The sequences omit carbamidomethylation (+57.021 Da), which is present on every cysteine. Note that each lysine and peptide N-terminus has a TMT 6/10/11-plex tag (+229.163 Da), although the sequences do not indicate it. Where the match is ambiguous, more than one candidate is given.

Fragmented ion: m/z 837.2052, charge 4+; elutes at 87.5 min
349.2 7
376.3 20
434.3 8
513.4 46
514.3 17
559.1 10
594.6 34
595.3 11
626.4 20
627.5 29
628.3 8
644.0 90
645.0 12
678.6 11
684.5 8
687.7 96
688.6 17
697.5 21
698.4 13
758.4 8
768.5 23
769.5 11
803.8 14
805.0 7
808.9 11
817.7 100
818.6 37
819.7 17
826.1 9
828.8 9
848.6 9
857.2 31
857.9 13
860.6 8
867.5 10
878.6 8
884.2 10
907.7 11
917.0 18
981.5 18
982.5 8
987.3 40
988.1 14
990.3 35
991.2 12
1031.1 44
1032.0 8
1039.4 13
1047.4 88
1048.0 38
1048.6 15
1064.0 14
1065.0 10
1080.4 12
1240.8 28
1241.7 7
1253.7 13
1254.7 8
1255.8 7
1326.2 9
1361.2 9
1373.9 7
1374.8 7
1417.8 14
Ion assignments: y4^2+ = 349.2 | y1 = 376.3 | y6^2+ = 434.3 | y2 = 513.4 | y2 M+1 = 514.3 | b8^2+ = 559.1 | b9^2+ = 594.6 | y3 = 626.4 | y10^2+ = 627.5 | b10^2+ = 644.0 | y11^2+ = 684.5 | y17^3+ or b11^2+ = 687.7 | y4 = 697.5 | y5 = 768.5 | y5 M+1 = 769.5 | b13^2+ = 817.7 | y14^2+ = 857.2 | y6 = 867.5 | b15-H2O^2+ = 907.7 | b15^2+ = 917.0 | y16^2+ = 987.3 | b16^2+ = 990.3 | b17^2+ = 1047.4 | y18^2+ = 1080.4 | y10 = 1253.7 | y10 M+1 = 1254.7 | b11 = 1373.9 | b11 M+1 = 1374.8
Sequence: SSKGGPGSAVSPYPTFNPSSDVAALHK (prob. 0.99)
Modified residues: only the fixed ones
Elemental formula: C141[13C]12H240N35[15N]3O45
Matched intensity: 62%
Bond coverage: 14 of 26
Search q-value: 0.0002
From protein: Annexin A1 (ANXA1, P04083)
Protein positions: 27-53
Residues the ladder does not order: S1-S8, P12-Y13, P14-T15, P18-D21

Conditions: The specimen is from Homo sapiens. Sample conditions: fraction: 17. The proteins underwent trypsin digestion. Spectra were acquired by CID fragmentation; the instrument was Orbitrap Fusion Lumos. The fragment scans are low resolution (about ±0.5 m/z).